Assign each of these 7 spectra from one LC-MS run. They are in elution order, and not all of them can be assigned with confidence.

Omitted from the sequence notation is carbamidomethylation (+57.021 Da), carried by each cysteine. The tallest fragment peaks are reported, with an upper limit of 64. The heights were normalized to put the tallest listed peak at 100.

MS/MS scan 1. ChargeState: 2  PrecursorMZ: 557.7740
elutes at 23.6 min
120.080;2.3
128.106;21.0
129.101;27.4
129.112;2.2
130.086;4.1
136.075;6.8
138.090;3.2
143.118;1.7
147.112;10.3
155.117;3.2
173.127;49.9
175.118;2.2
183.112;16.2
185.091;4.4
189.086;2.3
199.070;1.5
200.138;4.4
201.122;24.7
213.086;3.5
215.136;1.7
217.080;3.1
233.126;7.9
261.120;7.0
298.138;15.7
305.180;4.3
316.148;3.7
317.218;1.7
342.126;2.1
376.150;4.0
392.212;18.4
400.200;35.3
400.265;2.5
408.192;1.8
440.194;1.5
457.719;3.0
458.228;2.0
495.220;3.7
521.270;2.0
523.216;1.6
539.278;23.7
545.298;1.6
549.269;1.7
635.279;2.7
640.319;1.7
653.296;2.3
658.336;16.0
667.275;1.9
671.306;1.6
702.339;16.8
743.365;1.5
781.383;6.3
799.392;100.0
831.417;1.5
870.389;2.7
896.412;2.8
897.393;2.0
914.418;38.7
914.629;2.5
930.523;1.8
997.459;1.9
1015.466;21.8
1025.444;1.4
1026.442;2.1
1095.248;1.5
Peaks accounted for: 799.392 = y_7, 173.127 = a_2, 914.418 = y_8, 400.200 = y_7²⁺, 129.101 = y_1-H2O, 201.122 = b_2, 539.278 = y_5, 1015.466 = y_9, 392.212 = y_4, 702.339 = y_6, 183.112 = b_2-H2O, 298.138 = b_3-H2O, 147.112 = y_1, 233.126 = internal-PY-CO, 261.120 = internal-PY, 136.075 = imm Y, 781.383 = y_7-H2O, 185.091 = internal-DP-CO, 305.180 = y_3, 130.086 = y_1-NH3, 376.150 = internal-DPY, 495.220 = internal-PYFS, 316.148 = b_3, 213.086 = internal-DP, 217.080 = internal-TD, 896.412 = y_8-H2O, 189.086 = internal-TD-CO, 120.080 = imm F, 897.393 = y_8-NH3, 521.270 = y_5-H2O, 997.459 = y_9-H2O, 523.216 = internal-DPYF, 199.070 = internal-TD-H2O
Possible identities:
  VTDPYFSGTK	99%
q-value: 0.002

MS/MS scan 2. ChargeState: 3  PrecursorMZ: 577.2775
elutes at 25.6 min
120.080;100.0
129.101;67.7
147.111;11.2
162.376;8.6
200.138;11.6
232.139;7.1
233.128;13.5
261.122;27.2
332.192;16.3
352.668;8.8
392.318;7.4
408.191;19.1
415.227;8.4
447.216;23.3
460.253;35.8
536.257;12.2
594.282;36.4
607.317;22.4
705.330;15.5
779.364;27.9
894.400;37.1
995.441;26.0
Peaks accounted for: 120.080 = imm F, 129.101 = y_1-H2O, 894.400 = y_8, 594.282 = y_5, 460.253 = b_4, 779.364 = y_7, 261.122 = internal-PY, 995.441 = y_9, 447.216 = y_4, 607.317 = b_5, 408.191 = internal-PYF, 332.192 = y_3, 233.128 = internal-PY-CO, 200.138 = b_2, 147.111 = y_1, 352.668 = y_6-H2O²⁺
Possible identities:
  KAPYFQTN(deam)GQFDNAK	90%

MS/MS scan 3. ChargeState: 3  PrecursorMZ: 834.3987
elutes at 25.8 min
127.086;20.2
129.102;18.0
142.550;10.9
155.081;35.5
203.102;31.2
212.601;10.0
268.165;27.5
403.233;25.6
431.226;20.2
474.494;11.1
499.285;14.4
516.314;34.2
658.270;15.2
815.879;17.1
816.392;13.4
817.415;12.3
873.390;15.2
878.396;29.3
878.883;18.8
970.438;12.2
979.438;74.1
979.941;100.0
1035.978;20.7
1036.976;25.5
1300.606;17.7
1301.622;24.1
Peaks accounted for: 979.941 = y_18²⁺ 13C, 979.438 = y_18²⁺, 155.081 = b_2, 203.102 = y_2, 268.165 = b_3, 403.233 = a_4, 1035.978 = y_19²⁺, 127.086 = a_2, 431.226 = b_4, 1300.606 = y_12, 815.879 = y_15²⁺, 873.390 = y_16²⁺, 970.438 = y_18-H2O²⁺
Possible identities:
  GPLYLPDDSKDPNEQAQSSQKPS	90%
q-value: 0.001

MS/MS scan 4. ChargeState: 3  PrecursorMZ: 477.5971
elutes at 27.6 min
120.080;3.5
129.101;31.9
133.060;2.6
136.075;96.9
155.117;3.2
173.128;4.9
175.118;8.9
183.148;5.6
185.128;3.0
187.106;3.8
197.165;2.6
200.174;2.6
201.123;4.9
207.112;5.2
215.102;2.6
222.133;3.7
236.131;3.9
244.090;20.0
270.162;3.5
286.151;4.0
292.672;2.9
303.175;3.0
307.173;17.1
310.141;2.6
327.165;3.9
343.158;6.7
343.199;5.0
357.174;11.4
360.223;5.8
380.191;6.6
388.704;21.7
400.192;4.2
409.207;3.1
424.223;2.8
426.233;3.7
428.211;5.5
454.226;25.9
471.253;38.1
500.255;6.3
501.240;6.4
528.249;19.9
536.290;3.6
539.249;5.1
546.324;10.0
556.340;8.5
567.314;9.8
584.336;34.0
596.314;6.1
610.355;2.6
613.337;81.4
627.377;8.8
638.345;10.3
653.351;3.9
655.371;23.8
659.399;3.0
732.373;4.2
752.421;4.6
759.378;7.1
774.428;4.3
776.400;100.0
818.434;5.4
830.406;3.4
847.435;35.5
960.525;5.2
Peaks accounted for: 776.400 = y_6, 136.075 = imm Y, 613.337 = y_5, 471.253 = b_4, 847.435 = y_7, 584.336 = b_5, 454.226 = b_4-NH3, 655.371 = b_6, 388.704 = y_6²⁺, 244.090 = internal-DQ, 307.173 = y_5²⁺, 357.174 = internal-DQL, 638.345 = b_6-NH3, 567.314 = b_5-NH3, 175.118 = y_1, 627.377 = a_6, 556.340 = a_5, 759.378 = y_6-NH3, 343.158 = internal-VDQ, 380.191 = y_6-NH3²⁺, 500.255 = y_4, 596.314 = y_5-NH3, 428.211 = internal-DQLA, 818.434 = b_7, 960.525 = y_8, 343.199 = b_3, 400.192 = y_3-NH3, 286.151 = y_2-NH3, 236.131 = b_4²⁺, 187.106 = internal-VD-CO, 830.406 = y_7-NH3, 303.175 = y_2, 185.128 = internal-LA, 292.672 = b_5²⁺, 424.223 = y_7²⁺, 215.102 = internal-VD, 200.174 = a_2
Possible identities:
  KVDQLAYLT(-h2o)NQR	85%
  anything else	15%
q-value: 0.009

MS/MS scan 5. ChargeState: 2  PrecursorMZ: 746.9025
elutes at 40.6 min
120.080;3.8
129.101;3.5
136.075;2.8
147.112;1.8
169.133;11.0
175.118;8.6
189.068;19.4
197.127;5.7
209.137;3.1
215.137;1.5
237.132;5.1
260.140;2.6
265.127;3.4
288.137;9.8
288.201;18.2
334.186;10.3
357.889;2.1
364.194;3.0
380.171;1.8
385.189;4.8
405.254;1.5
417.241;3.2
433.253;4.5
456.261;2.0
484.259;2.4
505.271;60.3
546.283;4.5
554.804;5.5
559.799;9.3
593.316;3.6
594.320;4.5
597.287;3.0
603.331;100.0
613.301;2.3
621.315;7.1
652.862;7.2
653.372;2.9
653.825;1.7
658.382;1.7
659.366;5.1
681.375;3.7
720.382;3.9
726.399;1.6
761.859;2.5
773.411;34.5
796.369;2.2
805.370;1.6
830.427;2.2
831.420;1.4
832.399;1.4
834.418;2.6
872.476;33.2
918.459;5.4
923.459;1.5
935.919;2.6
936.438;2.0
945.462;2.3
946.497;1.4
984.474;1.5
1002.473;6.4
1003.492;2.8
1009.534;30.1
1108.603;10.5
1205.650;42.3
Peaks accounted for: 603.331 = y_10²⁺, 505.271 = y_8²⁺, 1205.650 = y_10, 773.411 = y_6, 872.476 = y_7, 1009.534 = y_8, 189.068 = b_2, 288.201 = y_2, 169.133 = internal-VP-CO, 1108.603 = y_9, 334.186 = internal-PVH, 288.137 = b_3, 175.118 = y_1, 652.862 = y_11²⁺, 621.315 = b_6, 197.127 = internal-VP, 554.804 = y_9²⁺, 659.366 = y_5, 237.132 = internal-VH, 385.189 = b_4, 433.253 = internal-VPVH, 546.283 = y_4, 594.320 = y_10-H2O²⁺, 720.382 = b_7, 681.375 = y_12²⁺, 593.316 = a_6, 417.241 = y_3, 209.137 = internal-VH-CO, 834.418 = b_8, 260.140 = a_3, 484.259 = b_5, 456.261 = a_5
Possible identities:
  MGVPVHVNIEEIR	99%
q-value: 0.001

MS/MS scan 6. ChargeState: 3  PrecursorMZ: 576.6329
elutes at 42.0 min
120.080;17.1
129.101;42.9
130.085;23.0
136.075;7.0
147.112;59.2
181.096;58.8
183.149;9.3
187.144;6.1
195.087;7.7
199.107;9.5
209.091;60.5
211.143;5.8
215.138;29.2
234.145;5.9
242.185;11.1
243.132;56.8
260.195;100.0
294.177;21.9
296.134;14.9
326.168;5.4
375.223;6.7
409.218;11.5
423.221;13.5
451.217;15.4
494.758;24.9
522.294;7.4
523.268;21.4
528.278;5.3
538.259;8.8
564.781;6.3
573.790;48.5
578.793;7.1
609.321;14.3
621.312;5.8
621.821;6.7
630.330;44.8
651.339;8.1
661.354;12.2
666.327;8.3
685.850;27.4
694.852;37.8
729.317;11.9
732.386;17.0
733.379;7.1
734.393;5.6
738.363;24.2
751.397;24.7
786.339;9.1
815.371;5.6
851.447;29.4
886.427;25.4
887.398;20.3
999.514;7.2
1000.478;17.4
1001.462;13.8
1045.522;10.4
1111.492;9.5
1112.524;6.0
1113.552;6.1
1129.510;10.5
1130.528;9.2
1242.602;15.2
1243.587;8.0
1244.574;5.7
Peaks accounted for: 260.195 = y_2, 209.091 = b_2-H2O, 147.112 = y_1, 243.132 = internal-LE, 573.790 = y_10²⁺, 630.330 = y_11²⁺, 129.101 = y_1-H2O, 694.852 = y_12²⁺, 851.447 = y_7, 215.138 = internal-LT, 685.850 = y_12-H2O²⁺, 494.758 = y_8²⁺, 751.397 = y_13²⁺, 738.363 = y_6, 130.085 = y_1-NH3, 523.268 = y_9²⁺, 120.080 = imm F, 451.217 = b_4-H2O, 296.134 = internal-TGH, 609.321 = y_5, 409.218 = internal-LTGH, 242.185 = y_2-H2O, 1045.522 = y_9, 199.107 = a_2, 183.149 = internal-PL-CO, 666.327 = b_6-NH3, 195.087 = internal-GH, 522.294 = y_4, 375.223 = y_3, 621.821 = y_11-NH3²⁺, 564.781 = y_10-H2O²⁺, 187.144 = internal-LT-CO, 211.143 = internal-PL
Possible identities:
  Q(deam)PLELTGHLESFDIK	90%

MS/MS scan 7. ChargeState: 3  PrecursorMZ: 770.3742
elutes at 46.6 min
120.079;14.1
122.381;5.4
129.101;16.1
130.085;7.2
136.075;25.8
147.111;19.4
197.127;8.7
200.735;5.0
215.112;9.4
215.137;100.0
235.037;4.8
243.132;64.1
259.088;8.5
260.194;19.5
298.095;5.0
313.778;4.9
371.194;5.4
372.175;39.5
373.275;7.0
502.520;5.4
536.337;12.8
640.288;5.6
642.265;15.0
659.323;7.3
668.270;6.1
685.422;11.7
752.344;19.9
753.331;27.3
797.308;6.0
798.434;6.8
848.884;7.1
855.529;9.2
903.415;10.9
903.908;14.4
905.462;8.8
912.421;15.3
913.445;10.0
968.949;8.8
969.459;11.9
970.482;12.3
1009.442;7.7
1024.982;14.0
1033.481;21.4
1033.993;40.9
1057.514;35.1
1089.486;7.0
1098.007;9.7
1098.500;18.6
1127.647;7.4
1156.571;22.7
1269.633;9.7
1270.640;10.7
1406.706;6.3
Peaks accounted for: 215.137 = a_2, 243.132 = b_2, 372.175 = b_3, 1057.514 = y_9, 136.075 = imm Y, 1156.571 = y_10, 1033.481 = y_17²⁺, 260.194 = y_2, 147.111 = y_1, 1098.500 = y_18²⁺ 13C, 129.101 = y_1-H2O, 912.421 = y_15²⁺, 903.908 = y_15-NH3²⁺, 120.079 = imm F, 1024.982 = b_17²⁺, 536.337 = y_4, 970.482 = y_8, 969.459 = y_16²⁺ 13C, 903.415 = y_15-H2O²⁺, 1270.640 = y_11 13C, 913.445 = y_7, 1098.007 = y_18²⁺, 1269.633 = y_11, 968.949 = y_16²⁺, 259.088 = internal-EE, 130.085 = y_1-NH3, 373.275 = y_3, 1089.486 = y_18-NH3²⁺, 798.434 = y_6, 1406.706 = y_12, 298.095 = internal-CH
Possible identities:
  LEEIQECHLVSGDFDYLLK via the M+1 peak	60%
  LEEIQ(deam)ECHLVSGDFDYLLK	15%
  anything else	25%

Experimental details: The protein sample was treated with trypsin for digestion. Instrument and fragmentation method: Orbitrap Exploris 480, HCD.